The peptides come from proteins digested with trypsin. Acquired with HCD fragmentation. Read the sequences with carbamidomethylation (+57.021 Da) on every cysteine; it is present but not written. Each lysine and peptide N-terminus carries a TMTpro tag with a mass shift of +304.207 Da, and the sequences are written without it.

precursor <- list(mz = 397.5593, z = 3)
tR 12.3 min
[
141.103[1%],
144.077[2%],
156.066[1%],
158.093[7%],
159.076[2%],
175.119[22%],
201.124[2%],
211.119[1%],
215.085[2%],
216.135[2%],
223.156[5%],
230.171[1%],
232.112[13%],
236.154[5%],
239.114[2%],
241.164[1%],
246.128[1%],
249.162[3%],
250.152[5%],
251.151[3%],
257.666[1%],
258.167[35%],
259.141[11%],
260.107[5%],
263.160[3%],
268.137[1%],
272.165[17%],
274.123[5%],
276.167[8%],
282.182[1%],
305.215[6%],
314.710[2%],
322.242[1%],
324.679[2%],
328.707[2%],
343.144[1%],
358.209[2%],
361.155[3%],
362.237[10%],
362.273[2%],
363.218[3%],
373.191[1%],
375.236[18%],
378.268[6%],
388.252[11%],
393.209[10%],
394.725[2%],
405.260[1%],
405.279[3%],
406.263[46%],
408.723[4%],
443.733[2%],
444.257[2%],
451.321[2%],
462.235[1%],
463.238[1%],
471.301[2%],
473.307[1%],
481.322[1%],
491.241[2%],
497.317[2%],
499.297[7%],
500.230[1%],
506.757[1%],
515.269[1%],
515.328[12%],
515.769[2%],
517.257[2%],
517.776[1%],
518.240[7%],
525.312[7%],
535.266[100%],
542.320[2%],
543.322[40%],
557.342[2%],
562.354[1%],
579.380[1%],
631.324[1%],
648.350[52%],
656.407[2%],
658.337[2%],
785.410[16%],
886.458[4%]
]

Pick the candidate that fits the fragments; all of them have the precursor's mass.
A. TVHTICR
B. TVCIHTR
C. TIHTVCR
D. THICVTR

The answer is D. Matched b and y ions stand at 4 for A, 5 for B, 8 for C and 15 for D.

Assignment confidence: high
Fragment assignments: y(4) at 535.27 | y(5) at 648.35 | b(1) at 406.26 | b(2) at 543.32 | y(1) at 175.12 | y(3) at 375.24 | b(2)++ at 272.17 | y(6) at 785.41 | internal CV-CO at 232.11 | a(2) at 515.33 | y(2)-NH3 at 259.14 | y(6)++ at 393.21 | y(2) at 276.17 | y(4)-NH3 at 518.24 | b(2)-H2O at 525.31 | y(1)-NH3 at 158.09 | tag ion at 305.22 | a(1) at 378.27 | internal IC at 274.12 | internal HI-CO at 223.16 | internal CV at 260.11 | b(4)++ at 408.72 | internal CVT at 361.16 | internal HI at 251.15 | b(2)-H2O++ at 263.16 | y(3)-NH3 at 358.21 | b(3) at 656.41 | y(4)-H2O at 517.26 | y(5)++ at 324.68 | b(3)++ at 328.71 | internal VT at 201.12 | y(5)-NH3 at 631.32 | y(4)++ at 268.14 | internal ICV at 373.19 | internal IC-CO at 246.13 | internal CVT-H2O at 343.14